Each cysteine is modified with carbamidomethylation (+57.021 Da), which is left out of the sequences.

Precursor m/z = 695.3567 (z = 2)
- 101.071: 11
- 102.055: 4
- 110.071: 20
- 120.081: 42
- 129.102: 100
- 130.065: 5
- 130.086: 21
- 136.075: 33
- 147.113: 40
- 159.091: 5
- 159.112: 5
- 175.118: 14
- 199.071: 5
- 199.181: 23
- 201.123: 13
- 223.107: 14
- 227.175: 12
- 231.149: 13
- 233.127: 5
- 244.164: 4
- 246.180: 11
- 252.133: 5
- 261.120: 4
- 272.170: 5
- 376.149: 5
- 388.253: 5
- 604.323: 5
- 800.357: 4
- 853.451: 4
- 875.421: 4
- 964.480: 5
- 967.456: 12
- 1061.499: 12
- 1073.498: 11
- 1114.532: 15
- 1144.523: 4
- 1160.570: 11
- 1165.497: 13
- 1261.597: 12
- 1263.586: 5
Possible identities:
  KFFDTFSEAAVK	99%
Modifications: none; Mass error: +0.9 ppm; Share of listed intensity explained: 52%; Bonds covered: 8 of 11; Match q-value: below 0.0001; Protein's organism: Mytilus edulis; Observed mass: 1388.699 Da; Residues whose order the peaks leave open: D4-F6, S7-E8
Interpreted peaks: 102.055: imm. E; 120.081: imm. F; 129.102: y1-H2O+; 130.086: y1-NH3+; 147.113: y1+; 246.180: y2+; 388.253: y4+; 604.323: y6+; 967.456: y9+; 1073.498: b9+; 1114.532: y10+; 1144.523: b10+; 1261.597: y11+

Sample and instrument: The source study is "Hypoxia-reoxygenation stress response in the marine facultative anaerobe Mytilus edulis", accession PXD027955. Sampled organism(s): Mytilus edulis. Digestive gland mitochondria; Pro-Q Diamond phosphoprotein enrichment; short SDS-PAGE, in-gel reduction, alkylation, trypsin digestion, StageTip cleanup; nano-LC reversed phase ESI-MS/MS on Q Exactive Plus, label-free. The proteins had been digested by trypsin.